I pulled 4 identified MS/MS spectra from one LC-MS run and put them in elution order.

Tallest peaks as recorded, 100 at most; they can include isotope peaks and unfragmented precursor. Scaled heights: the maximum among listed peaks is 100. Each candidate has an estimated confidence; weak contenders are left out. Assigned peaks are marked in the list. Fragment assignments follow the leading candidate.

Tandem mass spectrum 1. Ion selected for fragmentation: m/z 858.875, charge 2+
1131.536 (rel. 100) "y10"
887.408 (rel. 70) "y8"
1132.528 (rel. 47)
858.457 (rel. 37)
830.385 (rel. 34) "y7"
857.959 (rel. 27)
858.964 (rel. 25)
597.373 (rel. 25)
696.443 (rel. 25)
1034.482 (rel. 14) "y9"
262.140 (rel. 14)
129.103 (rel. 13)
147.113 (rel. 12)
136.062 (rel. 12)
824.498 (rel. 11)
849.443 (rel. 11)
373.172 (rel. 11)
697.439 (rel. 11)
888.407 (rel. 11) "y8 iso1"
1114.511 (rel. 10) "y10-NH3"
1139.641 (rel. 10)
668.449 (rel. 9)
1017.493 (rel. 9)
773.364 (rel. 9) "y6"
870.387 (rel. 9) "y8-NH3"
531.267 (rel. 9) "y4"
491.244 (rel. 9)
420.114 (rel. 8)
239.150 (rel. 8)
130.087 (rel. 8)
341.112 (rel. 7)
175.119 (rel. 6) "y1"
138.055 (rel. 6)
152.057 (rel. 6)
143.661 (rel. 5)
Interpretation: GGQNDNPFGGNQNNQR (probable, 90%)
Mods: none
Intensity explained: 43%
Backbone bonds with an ion: 7 of 15
Organism: Bacillus subtilis
Stretches of unproven order: G1-N6, N11-Q12, N13-Q15

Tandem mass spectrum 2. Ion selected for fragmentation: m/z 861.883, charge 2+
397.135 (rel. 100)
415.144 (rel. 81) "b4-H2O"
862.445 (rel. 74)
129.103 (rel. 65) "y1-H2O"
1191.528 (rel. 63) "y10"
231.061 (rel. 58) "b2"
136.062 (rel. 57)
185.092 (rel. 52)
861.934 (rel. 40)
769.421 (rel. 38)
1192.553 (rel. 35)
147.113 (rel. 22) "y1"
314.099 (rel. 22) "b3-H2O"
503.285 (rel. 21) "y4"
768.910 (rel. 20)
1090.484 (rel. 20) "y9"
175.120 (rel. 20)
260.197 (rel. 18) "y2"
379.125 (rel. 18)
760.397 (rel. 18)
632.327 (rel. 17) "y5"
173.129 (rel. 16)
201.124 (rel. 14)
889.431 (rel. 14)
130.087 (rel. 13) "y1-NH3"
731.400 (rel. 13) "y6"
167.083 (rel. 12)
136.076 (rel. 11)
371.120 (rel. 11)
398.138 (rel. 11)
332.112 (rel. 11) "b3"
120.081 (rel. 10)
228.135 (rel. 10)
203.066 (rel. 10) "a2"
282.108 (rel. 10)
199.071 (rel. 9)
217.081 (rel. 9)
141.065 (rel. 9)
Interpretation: DDTTVTDEDVQ(deam)NELK (probable, 90%); alternatively DDTTVTDEDVQN(deam)ELK (unlikely, 10%)
Localization is not certain.
Mods: deamidation on Q11
Intensity explained: 41%
Backbone bonds with an ion: 9 of 14
Organism: Bacillus subtilis
Stretches of unproven order: T4-V5, D7-D9, N12-E13

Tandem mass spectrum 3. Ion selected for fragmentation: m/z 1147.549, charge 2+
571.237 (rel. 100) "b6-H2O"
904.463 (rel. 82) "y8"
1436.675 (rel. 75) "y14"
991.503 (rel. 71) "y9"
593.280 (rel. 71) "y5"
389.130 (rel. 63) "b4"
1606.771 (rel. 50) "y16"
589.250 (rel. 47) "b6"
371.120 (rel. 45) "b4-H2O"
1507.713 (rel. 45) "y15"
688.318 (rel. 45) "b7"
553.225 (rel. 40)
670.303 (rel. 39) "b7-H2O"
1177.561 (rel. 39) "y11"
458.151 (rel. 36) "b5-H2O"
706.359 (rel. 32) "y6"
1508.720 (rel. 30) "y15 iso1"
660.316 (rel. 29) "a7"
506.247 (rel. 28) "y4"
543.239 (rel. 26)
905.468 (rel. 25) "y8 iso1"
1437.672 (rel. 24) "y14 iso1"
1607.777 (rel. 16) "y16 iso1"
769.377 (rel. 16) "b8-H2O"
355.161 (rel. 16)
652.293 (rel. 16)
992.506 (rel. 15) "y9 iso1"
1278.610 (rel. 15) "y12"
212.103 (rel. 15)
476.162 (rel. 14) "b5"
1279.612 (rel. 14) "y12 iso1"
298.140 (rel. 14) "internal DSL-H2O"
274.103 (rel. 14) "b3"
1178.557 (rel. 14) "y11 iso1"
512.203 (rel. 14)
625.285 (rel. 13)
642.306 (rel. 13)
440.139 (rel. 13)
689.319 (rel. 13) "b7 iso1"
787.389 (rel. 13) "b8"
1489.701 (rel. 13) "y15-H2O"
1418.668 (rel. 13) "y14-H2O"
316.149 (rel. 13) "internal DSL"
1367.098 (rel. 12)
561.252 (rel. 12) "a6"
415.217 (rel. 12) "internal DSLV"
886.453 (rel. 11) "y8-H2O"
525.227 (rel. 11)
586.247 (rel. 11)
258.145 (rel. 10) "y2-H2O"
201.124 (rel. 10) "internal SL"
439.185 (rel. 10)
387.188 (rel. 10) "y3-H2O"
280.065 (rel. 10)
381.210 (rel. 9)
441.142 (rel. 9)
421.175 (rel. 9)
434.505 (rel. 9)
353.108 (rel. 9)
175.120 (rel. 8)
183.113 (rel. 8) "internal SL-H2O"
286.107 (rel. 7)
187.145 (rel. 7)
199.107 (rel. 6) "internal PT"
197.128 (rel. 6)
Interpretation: N(deam)GTDSLVVAGTTGESPTLSTEEK (confident, 99%)
Mods: deamidation on N1
Intensity explained: 81%
Backbone bonds with an ion: 14 of 22
Organism: Bacillus subtilis
Stretches of unproven order: N1-T3, G10-T11, G13-E14, P16-T17, T20-K23

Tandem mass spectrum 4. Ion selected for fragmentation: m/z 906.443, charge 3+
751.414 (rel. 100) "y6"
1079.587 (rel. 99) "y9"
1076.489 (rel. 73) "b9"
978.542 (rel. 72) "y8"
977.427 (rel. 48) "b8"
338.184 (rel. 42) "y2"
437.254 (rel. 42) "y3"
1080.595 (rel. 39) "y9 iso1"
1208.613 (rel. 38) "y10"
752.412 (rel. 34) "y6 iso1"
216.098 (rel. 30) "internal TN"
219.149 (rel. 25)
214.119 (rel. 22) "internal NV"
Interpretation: NM(ox)LGHNFFVFTNAETNLTNVVYR (probable, 90%)
Mods: oxidation on M2
Intensity explained: 96%
Backbone bonds with an ion: 8 of 22
Organism: Bacillus subtilis
Stretches of unproven order: N1-F8, F10-A13, N16-L17, T18-V20, Y22-R23

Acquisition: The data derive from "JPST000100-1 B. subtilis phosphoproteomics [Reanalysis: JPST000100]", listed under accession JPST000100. Species sampled: Bacillus subtilis. Digestion: trypsin. Instrument | TripleTOF 5600.